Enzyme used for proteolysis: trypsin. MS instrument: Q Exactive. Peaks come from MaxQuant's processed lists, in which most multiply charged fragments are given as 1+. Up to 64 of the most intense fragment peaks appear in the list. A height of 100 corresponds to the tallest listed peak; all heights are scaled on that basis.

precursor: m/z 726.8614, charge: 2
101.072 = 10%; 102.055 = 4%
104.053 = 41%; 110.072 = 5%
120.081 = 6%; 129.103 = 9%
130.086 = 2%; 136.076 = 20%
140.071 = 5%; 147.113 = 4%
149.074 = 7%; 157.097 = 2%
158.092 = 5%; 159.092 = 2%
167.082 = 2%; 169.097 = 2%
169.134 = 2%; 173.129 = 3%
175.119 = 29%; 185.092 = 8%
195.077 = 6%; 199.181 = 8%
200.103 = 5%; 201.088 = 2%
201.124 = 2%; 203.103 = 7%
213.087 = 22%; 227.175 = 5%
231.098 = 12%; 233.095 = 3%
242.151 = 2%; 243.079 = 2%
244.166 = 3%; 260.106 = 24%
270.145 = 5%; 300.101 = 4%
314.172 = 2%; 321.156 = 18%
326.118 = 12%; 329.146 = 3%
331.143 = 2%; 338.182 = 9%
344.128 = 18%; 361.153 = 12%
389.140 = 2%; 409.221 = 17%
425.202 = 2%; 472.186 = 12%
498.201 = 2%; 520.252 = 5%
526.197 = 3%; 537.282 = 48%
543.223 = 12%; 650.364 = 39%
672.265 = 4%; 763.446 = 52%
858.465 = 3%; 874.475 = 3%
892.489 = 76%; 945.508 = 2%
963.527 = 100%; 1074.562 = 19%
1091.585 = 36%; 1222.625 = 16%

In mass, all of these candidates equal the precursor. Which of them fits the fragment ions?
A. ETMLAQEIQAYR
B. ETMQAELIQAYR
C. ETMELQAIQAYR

Answer: B
Count of matched b and y ions: 8 for A, 11 for B and 8 for C.

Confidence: 99%
Fragment ions: 101.072 [imm Q], 102.055 [a1], 104.053 [imm M], 136.076 [imm Y], 158.092 [y1-NH3], 175.119 [y1], 199.181 [int. LI-CO], 200.103 [int. QA], 201.088 [int. AE], 203.103 [a2], 213.087 [b2-H2O], 227.175 [int. LI], 231.098 [b2], 233.095 [int. TM], 242.151 [int. IQ], 260.106 [int. MQ], 314.172 [int. AEL], 321.156 [y2-NH3], 329.146 [int. QAE], 331.143 [int. MQA], 338.182 [y2], 344.128 [b3-H2O], 361.153 [int. TMQ], 409.221 [y3], 472.186 [b4-H2O], 520.252 [y4-NH3], 537.282 [y4], 543.223 [b5-H2O], 650.364 [y5], 672.265 [b6-H2O], 763.446 [y6], 874.475 [y7-H2O], 892.489 [y7], 945.508 [y8-H2O], 963.527 [y8], 1074.562 [y9-NH3], 1091.585 [y9], 1222.625 [y10]